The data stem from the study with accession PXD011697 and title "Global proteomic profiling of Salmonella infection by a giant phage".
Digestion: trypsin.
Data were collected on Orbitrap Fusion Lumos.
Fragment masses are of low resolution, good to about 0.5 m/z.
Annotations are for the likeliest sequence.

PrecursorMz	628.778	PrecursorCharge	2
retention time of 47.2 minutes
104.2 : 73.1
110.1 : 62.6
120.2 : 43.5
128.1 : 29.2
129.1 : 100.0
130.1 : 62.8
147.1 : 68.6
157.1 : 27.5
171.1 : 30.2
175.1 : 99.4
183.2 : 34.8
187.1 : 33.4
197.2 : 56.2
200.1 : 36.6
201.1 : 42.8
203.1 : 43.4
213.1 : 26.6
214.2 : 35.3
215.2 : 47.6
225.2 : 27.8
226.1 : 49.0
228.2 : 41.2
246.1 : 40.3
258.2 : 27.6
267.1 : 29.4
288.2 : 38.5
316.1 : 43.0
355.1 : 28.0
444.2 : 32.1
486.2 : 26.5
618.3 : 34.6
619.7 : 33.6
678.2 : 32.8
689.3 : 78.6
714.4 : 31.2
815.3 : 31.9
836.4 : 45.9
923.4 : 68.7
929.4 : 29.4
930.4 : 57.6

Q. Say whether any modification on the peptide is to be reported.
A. No modifications to list.

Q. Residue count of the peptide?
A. It contains 11 residues.

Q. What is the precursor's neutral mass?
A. Multiplying (m/z − 1.00728) by 2 gives a neutral mass of 1255.541 Da.

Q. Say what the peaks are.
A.
104.2	immonium M
120.2	immonium F
129.1	y1-H2O
147.1	y1
175.1	a2
203.1	b2
228.2	y2-H2O
246.1	y2
316.1	b3-H2O
618.3	y5
619.7	parent-H2O^2
689.3	y6
836.4	y7
923.4	y8

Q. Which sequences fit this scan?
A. {"DSMSFAEQDVK": "99%"}

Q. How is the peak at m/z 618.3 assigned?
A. Ion: y5. m/z: 618.3. Corresponds to the last 5 residues (EQDVK), charge 1+.

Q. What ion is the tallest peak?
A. That peak, m/z 129.1, is y1-H2O: the last residue (K), charge 1+ after loss of water.

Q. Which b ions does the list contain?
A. b2.

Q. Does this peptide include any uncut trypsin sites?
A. Count: 0.